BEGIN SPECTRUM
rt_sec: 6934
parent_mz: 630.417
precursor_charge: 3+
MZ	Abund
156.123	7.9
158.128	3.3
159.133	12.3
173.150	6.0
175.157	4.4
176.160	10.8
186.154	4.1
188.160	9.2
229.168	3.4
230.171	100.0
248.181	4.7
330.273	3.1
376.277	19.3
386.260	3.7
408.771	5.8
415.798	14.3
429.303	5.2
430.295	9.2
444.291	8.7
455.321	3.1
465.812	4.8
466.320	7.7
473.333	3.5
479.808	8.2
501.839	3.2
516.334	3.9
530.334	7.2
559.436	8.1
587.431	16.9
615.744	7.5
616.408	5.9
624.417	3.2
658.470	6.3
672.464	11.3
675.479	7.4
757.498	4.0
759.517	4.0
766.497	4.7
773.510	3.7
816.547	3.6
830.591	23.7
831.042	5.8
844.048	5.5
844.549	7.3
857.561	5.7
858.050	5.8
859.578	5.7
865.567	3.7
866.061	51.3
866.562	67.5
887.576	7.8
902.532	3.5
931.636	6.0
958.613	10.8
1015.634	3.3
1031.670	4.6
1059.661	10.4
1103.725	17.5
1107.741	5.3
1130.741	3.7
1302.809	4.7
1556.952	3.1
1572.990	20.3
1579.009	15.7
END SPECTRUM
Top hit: (+229.16)-K(+229.16)ATGAATPK(+229.16)K(+229.16) [0.99]
PTMs: a TMT 6/10/11-plex tag on the N-terminus, a TMT 6/10/11-plex tag on K1, a TMT 6/10/11-plex tag on K9 and a TMT 6/10/11-plex tag on K10
Molecular formula: C74[13C]16H157N17[15N]4O21
Bond coverage: 8 of 9
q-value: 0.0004
Measured neutral mass: 1888.229 Da
Residues whose order the peaks leave open: P8-K9
Fragment matches:
intact tag: 230.171
y1+: 376.277
b4++: 408.771
y3++: 415.798
b5++: 444.291
y4++: 466.320
b6++: 479.808
y5++: 501.839
b7++: 530.334
a1+: 559.436
b1+: 587.431
precursor-H2O+++: 624.417
b2+: 658.470
b9++: 757.498
b3+: 759.517
b4+: 816.547
y3+: 830.591
a5+: 859.578
b5+: 887.576
y4+: 931.636
b6+: 958.613
a7+: 1031.670
b7+: 1059.661
y7+: 1130.741
y9+: 1302.809

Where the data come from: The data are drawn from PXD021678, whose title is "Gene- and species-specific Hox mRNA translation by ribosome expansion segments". The specimen is from Mus musculus. The study asks how a stem-loop in the 5' UTR of mouse Hoxa9 mRNA recruits ribosomes through rRNA expansion segment ES9S. RNA-protein complexes were pulled down with 4xS1m-aptamer fusion RNAs (Hoxa9 elements P3 and P4 in C3H/10T1/2 cell lysate; Hoxa9 IRES180 and an unrelated viral IRES in E11.5 embryo lysate) against an aptamer-only control, and quantified by TMT 6plex. The sample: strain: C3H/10T1/2; material: cell lysate; extract: 4xS1m aptamer RNA pulldown, RNase A eluate. The digest was prepared with trypsin. Precursors were fragmented using HCD; instrument: LTQ Orbitrap Elite.